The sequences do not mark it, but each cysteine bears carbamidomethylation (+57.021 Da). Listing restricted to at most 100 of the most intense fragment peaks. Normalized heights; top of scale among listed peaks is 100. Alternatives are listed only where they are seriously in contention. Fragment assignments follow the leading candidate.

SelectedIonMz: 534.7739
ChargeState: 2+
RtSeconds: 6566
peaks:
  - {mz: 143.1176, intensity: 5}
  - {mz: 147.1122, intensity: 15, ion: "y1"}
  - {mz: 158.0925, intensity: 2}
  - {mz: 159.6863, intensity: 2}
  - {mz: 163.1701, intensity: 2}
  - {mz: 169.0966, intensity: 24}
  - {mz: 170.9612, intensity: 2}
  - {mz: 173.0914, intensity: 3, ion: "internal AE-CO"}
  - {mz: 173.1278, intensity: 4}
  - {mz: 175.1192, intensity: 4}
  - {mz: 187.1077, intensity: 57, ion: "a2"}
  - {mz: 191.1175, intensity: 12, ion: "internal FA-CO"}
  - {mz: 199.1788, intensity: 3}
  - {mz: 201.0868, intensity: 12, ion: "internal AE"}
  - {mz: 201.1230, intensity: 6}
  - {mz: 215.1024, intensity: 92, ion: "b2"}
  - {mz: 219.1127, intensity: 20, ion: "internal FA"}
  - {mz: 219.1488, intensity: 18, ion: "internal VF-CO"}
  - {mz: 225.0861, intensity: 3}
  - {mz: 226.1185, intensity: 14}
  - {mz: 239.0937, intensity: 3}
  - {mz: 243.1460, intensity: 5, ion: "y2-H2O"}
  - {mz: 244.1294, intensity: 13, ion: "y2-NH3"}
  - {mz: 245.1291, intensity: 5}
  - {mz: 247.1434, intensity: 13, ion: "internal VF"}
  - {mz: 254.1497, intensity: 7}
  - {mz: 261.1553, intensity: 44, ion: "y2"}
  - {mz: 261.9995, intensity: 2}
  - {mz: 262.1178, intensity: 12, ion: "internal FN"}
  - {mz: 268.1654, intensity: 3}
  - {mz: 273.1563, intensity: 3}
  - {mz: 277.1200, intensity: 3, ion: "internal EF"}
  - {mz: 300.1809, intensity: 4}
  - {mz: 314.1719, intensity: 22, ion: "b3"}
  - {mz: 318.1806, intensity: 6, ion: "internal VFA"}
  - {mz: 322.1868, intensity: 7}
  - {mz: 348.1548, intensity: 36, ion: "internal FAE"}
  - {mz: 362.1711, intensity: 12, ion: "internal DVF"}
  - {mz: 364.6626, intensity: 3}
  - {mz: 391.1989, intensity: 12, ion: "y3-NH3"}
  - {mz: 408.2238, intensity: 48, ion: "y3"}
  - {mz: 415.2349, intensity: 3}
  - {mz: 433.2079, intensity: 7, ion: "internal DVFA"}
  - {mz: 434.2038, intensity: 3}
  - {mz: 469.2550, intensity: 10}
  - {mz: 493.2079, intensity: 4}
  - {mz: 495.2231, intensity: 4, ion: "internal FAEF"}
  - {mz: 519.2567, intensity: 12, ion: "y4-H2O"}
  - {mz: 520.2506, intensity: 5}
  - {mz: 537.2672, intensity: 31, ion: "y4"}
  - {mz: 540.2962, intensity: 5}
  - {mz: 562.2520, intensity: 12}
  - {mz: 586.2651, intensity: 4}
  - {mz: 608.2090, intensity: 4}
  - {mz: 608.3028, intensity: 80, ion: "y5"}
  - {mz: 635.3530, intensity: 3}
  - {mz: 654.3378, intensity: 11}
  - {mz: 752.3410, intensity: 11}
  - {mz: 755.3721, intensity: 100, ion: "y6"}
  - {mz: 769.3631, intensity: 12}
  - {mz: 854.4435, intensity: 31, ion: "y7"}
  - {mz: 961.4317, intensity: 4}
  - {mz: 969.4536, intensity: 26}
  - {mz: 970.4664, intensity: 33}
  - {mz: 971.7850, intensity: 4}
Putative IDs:
  VDVFAEFNK	0.99
Mass error: +4.2 ppm; Matched intensity: 73%; Cleavages seen: 7 of 8; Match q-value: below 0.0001; Protein match: Uncharacterized protein (B9G79_05615, A0A1Z3N6G4); Organism: Bdellovibrio bacteriovorus; Precursor neutral mass: 1067.533 Da; Residues whose order the peaks leave open: V1-D2

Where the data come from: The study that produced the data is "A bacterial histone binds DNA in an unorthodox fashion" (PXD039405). Sample details: organism: Bdellovibrio bacteriovorus; material: cells; extract: whole cell extract; method: Q Exactive, HCD, 120 min gradient. The digestion used trypsin. For these spectra the fragmentation method was HCD.